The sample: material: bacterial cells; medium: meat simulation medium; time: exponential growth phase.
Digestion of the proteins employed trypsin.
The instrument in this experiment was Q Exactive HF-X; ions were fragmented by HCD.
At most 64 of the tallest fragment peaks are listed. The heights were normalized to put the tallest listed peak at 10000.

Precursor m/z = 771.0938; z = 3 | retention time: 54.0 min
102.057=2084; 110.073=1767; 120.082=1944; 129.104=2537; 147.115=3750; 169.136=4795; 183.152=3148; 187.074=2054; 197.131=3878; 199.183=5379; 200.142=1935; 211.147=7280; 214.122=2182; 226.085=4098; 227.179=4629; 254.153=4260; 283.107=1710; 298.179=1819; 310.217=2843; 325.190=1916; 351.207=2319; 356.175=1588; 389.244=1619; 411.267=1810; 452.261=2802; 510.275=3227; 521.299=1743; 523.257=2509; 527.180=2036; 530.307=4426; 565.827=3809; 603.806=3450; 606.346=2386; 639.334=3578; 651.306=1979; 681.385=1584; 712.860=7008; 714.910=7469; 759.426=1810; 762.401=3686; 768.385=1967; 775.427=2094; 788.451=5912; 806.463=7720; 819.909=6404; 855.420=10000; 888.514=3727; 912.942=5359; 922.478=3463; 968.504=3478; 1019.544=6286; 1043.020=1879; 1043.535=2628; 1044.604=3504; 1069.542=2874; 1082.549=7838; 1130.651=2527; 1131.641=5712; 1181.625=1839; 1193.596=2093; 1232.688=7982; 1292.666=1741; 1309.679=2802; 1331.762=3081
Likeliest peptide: QAVHAVSLPVGAVNISESYLEK, 0.99
Modified residues: none; Formula: C103H167N27O33; Precursor error: +16.3 ppm; Backbone bonds with an ion: 12 of 21; Precursor neutral mass: 2310.260 Da; Order not shown by the fragments: Q1-V6, S7-L8, E17-Y19, L20-E21
Peak annotations: immonium E (102.06) | immonium H (110.07) | y(1)-H2O (129.10) | y(1) (147.12) | internal-PVG (254.15) | internal-SLP (298.18) | internal-PVGA (325.19) | y(3) (389.24) | b(9)²⁺ (452.26) | b(11)-H2O²⁺ (521.30) | b(11)²⁺ (530.31) | b(12)²⁺ (565.83) | b(6) (606.35) | y(6) (768.39) | b(8)-H2O (788.45) | b(8) (806.46) | y(7) (855.42) | y(8) (968.50) | y(9) (1082.55) | b(12) (1130.65) | y(10) (1181.63) | y(12) (1309.68)
Probable co-eluting peptide: LPVTSGVIELGETVK (2+), giving b(2) (211.15) | b(3) (310.22) | b(4) (411.27) | y(7) (775.43) | y(8) (888.51) | y(10) (1044.60) | y(11) (1131.64) | y(12) (1232.69) | y(13) (1331.76)